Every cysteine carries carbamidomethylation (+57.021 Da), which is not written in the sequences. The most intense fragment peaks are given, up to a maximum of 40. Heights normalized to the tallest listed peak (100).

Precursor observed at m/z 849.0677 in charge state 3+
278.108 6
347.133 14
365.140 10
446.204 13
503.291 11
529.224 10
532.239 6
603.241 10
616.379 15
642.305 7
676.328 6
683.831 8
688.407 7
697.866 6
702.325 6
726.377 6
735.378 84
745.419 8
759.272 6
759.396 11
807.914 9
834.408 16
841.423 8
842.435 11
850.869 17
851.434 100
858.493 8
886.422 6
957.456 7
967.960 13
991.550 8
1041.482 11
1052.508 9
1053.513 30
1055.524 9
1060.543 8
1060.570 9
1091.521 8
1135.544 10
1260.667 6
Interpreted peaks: 1053.513 y9, 683.831 y12²⁺ +QNA, 886.422 y15²⁺ +YEI, 967.960 y16²⁺ +Y, 1041.482 y17²⁺ +F, 278.108 b2 +NY, 365.140 b3 +S, 347.133 b3-H2O, 446.204 b4-H2O, 603.241 FYYE internal
Proposed peptide: NYSVFYYEIQNAPEQACHLAK
Confidence: 90%
Next best: -
Chemical formula: C115H165N29O35S | Precursor error: +2.7 ppm | Share of listed intensity explained: 22% | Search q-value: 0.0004 | Protein match: 14-3-3 protein gamma (YWHAG, P61981) | Location: 178-198 | Taxon: Homo sapiens | Neutral mass: 2544.181 Da | Specificity: one end was not made by the enzyme | Order not shown by the fragments: N1-Y2, Y7-I9, Q10-A12, P13-K21

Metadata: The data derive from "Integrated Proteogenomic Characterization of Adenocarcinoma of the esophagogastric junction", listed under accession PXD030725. This one is from Homo sapiens. Protein digestion was performed with trypsin. These spectra were measured on autoflex.